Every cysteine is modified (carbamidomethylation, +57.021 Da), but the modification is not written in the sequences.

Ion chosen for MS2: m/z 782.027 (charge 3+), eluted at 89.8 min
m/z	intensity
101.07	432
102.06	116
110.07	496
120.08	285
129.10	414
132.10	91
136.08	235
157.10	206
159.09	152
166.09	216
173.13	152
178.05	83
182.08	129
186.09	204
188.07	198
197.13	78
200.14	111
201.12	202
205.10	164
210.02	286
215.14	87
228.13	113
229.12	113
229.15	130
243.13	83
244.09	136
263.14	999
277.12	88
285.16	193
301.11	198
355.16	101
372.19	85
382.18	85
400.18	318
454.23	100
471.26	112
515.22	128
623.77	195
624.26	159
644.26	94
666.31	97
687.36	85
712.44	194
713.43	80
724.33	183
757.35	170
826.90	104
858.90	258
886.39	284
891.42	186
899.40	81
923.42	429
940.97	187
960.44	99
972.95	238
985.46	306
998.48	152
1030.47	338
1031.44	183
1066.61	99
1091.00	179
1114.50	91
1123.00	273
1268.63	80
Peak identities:
ion	m/z
y(1)	166.09
y(2)	263.14
y(4)	515.22
y(6)	757.35
y(7)	886.39
y(8)	985.46
y(14)²⁺	858.90
y(15)²⁺	923.42
y(17)²⁺	1030.47
y(19)²⁺	1123.00
b(2)	157.10
b(3)	285.16
b(4)	400.18
b(11)²⁺	623.77
b(17)²⁺	972.95
y(14)-CH4SO²⁺	826.90
y(15)-CH4SO²⁺	891.42
y(19)-CH4SO²⁺	1091.00
y(19)-NH3²⁺	1114.50
a(2)	129.10
a(4)	372.19
internal GQ	186.09
internal VE-CO	201.12
internal EI-CO	215.14
internal VE	229.12
internal EI	243.13
internal QD	244.09
internal GQD	301.11
Imm-Q	101.07
Imm-E	102.06
Imm-H	110.07
Imm-F	120.08
Ranked matches: {"VGQDVEGERM[Oxidation]EIVELEDHPF": "99%"}
Theoretical neutral mass: 2343.0689 Da
Share of listed intensity explained: 66%
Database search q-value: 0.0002
Order taken from the database: G7-E11, L15-E16

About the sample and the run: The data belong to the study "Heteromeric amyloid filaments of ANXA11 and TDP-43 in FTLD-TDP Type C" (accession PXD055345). The biological material was derived from Homo sapiens. Experimental condition: material: prefrontal cortex, sarkosyl-insoluble filament extract; clinical group: FTLD-TDP type C; extract: sarkosyl-insoluble, chymotrypsin digest; fraction: 1. Proteins were proteolysed with chymotrypsin. Precursors were fragmented using HCD; instrument: Q Exactive Plus.